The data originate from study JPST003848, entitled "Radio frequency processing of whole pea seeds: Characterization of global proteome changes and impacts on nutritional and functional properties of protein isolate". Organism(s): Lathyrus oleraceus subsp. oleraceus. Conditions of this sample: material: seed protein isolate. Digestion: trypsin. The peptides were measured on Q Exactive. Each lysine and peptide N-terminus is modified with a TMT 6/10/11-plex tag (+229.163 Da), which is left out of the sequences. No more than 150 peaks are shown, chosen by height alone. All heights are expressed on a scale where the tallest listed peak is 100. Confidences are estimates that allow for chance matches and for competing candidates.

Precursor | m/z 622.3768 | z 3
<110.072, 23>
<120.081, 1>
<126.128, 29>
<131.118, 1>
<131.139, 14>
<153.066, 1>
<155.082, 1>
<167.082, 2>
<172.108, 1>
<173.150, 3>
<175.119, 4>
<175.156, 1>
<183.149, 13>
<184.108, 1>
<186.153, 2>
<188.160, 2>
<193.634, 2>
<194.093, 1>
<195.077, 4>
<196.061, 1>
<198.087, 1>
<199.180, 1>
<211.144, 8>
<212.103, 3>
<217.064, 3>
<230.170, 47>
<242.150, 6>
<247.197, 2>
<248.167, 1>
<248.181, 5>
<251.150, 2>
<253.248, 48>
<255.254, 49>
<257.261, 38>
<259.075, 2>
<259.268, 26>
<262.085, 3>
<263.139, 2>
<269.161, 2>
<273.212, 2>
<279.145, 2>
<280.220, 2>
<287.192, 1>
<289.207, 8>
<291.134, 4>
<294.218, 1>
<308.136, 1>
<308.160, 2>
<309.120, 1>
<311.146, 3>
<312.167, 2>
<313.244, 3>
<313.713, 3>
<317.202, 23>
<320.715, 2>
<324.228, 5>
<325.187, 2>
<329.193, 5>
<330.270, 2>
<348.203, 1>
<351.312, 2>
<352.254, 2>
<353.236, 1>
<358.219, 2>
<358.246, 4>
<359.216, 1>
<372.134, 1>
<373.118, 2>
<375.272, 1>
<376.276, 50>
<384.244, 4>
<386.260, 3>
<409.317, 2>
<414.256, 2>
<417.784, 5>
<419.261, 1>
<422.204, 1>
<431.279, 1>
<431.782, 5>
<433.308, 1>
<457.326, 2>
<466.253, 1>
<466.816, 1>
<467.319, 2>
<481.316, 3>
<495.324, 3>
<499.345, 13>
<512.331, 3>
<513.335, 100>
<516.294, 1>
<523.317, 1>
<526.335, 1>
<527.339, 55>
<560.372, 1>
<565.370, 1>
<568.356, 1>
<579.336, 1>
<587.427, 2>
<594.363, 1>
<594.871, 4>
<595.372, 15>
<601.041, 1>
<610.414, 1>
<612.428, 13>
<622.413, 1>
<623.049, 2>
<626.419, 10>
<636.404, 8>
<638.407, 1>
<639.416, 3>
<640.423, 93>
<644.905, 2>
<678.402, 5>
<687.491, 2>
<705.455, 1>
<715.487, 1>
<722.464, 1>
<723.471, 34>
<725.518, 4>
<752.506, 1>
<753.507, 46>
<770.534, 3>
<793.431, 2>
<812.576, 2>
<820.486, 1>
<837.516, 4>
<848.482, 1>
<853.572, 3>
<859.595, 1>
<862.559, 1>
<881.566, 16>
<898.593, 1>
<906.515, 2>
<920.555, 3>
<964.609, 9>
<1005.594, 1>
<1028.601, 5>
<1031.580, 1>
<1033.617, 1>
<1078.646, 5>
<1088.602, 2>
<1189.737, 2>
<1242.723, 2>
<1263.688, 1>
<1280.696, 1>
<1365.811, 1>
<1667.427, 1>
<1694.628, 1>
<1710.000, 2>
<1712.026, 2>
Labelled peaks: y1 = 376.276, y2 = 513.335, y3 = 626.419, y3^2 = 313.713, y4 = 723.471, y5 = 837.516, y5^2 = 419.261, b1 = 317.202, b2 = 414.256, b3 = 527.339, b4 = 640.423, b5 = 753.507, b6 = 881.566, b7 = 1028.601, y2-H2O = 495.324, y5-NH3 = 820.486, y6-CH4SO = 920.555, b7-CH4SO = 964.609, b8-CH4SO = 1078.646, a1 = 289.207, a2 = 386.260, a3 = 499.345, a4 = 612.428, a6 = 853.572, p-CH4SO^3 = 601.041, internal-PL-CO = 183.149, internal-NP-CO = 184.108, internal-PL = 211.144, internal-NP = 212.103, internal-LQ = 242.150, internal-IH = 251.150, internal-M[+15.9949]N = 262.085, internal-PLL = 324.228, internal-NPI = 325.187, internal-PIH = 348.203, internal-PLLLQ = 565.370, immonium H = 110.072, tag ion = 230.170, reporter ion = 126.128, reporter ion = 131.139
Leading candidate: SPLLLQM[+15.9949]NPIHK (0.99)
Modifications: oxidation on M7; Chemical formula: C79[13C]8H147N19[15N]2O21S; Monoisotopic mass: 1864.1010 Da; Precursor error: +4.0 ppm; Bonds covered: 11 of 11; Observed mass: 1864.109 Da; Residues the ladder does not order: none